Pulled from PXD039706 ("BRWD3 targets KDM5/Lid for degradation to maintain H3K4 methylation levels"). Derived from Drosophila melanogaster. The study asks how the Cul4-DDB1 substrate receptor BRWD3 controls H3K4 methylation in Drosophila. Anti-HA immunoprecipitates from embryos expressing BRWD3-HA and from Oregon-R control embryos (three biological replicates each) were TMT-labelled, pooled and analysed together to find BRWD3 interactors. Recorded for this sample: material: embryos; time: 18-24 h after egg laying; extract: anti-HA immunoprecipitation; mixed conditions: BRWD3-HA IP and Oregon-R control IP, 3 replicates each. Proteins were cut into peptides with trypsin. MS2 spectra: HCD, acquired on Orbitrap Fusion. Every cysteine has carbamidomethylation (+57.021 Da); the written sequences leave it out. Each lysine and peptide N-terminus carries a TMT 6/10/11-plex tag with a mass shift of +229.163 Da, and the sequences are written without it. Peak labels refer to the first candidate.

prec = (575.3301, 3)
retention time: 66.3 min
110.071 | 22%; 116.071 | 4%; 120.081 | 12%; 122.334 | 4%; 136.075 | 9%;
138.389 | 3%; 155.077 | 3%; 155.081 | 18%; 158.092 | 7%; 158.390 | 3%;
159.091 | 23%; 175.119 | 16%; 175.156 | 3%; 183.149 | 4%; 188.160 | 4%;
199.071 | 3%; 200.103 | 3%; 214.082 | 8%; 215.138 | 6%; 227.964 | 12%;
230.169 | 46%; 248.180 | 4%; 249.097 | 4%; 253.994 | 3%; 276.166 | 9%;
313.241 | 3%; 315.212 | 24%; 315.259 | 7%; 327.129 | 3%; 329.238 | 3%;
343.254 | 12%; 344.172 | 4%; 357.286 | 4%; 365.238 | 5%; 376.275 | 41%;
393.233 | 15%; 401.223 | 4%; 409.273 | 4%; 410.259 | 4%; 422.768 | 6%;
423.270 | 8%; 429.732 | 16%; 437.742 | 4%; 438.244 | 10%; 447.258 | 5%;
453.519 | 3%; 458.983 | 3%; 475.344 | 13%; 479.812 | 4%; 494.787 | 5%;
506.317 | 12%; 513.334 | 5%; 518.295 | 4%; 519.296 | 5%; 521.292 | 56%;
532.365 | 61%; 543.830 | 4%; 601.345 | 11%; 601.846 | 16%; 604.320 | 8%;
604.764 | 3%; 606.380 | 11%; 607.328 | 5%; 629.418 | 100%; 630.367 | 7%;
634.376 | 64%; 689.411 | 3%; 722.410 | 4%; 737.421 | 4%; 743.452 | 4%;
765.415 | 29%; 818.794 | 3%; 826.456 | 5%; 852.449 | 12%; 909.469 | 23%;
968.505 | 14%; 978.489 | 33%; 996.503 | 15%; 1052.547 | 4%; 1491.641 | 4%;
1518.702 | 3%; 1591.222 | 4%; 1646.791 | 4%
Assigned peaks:
376.275  y1 +K
475.344  y2 +V
532.365  y3 +G
629.418  y4 +P
315.212  y4²⁺
393.233  b1 +Y
521.292  b2 +Q
634.376  b3 +I
765.415  b4 +M
852.449  b5 +S
909.469  b6 +G
996.503  b7 +S
978.489  b7-H2O
365.238  a1
606.380  a3
737.421  a4
968.505  a7
155.081  int(PG)
136.075  immonium Y
230.169  whole tag
Peptide: YQIMSGSVPGVK [confident, 99%]
Modified residues: only the fixed ones
Molecular formula: C72[13C]8H132N16[15N]2O21S
Mass error: -3.4 ppm
Bonds covered: 11 of 11
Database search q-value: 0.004
Specificity: one end was not made by the enzyme